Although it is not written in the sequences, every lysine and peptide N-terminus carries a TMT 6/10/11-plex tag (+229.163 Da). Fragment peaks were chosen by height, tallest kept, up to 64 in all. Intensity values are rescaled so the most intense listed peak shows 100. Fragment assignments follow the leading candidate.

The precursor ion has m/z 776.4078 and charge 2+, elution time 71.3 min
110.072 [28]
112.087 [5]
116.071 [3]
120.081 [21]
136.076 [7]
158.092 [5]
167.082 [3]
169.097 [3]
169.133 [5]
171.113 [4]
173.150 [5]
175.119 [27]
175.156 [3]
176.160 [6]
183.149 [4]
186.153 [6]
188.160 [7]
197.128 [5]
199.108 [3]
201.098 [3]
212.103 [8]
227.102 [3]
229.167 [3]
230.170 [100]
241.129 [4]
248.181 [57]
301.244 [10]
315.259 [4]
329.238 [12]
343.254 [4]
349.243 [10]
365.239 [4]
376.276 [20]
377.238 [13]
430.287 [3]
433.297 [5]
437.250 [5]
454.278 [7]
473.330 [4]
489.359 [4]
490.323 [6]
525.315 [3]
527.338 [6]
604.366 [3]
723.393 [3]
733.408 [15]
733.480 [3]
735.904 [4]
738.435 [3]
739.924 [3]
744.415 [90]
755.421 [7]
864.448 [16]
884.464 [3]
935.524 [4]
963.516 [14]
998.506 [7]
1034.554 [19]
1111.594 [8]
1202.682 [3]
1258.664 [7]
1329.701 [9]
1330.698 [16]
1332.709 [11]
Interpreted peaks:
- 112.087: Imm-R-NH3
- 120.081: Imm-F
- 158.092: y1-NH3
- 175.119: y1
- 230.170: intact tag
- 349.243: a1
- 377.238: b1
- 454.278: y4-CH4SO
- 490.323: b2
- 525.315: y5-CH4SO
- 604.366: b3
- 733.408: b4
- 744.415: precursor-CH4SO++
- 755.421: y7-CH4SO
- 864.448: b5
- 884.464: y8-CH4SO
- 935.524: a6
- 963.516: b6
- 998.506: y9-CH4SO
- 1034.554: b7
- 1111.594: y10-CH4SO
Peptide call: FLNEMVAPVM(+15.99)R (very high, 99%)
Mods: oxidation on M10 | Bond coverage: 8 of 10 | Order not shown by the fragments: P8-M10

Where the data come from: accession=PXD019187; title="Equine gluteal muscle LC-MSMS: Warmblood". The specimen is from Equus caballus. Sample conditions: strain: Warmblood; material: gluteus medius muscle; mixed groups: myofibrillar myopathy and control horses in one TMT10 set; extract: RIPA buffer protein extract, tryptic peptides. Protein digestion was performed with trypsin. MS/MS acquired on Q Exactive HF.